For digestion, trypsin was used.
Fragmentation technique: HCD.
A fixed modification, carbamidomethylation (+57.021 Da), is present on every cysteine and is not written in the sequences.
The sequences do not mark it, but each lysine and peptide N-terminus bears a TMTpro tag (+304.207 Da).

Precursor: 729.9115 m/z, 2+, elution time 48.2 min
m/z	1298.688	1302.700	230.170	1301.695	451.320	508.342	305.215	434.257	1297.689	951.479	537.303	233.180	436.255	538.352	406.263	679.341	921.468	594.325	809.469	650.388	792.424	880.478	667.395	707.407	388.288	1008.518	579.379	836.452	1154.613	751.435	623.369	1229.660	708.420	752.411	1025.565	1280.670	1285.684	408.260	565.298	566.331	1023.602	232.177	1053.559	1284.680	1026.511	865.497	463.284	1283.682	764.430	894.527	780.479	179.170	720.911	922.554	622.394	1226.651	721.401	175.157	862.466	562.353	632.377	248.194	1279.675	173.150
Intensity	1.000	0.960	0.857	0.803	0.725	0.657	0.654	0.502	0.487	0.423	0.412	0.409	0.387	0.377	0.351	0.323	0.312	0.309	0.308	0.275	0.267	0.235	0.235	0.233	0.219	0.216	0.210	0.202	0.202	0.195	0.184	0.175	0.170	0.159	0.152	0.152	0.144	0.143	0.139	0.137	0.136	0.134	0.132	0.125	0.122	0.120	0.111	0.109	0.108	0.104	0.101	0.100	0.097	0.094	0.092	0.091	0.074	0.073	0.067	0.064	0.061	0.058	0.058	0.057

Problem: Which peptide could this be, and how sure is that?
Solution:
1. EMNLESK (0.99)

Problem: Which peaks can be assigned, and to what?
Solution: {"451.320": "y1", "538.352": "y2", "667.395": "y3", "780.479": "y4", "894.527": "y5", "1025.565": "y6", "434.257": "b1", "565.298": "b2", "679.341": "b3", "792.424": "b4", "921.468": "b5", "406.263": "a1", "537.303": "a2", "764.430": "a4", "720.911": "precursor-H2O++", "721.401": "precursor-NH3++", "305.215": "tag ion"}
Another precursor seems to contribute: MTITEQK/2 at m/z 729.93, with y2 579.379, b3 650.388, y3 708.420, b4 751.435, y4 809.469, b5 880.478, y5 922.554, y6 1023.602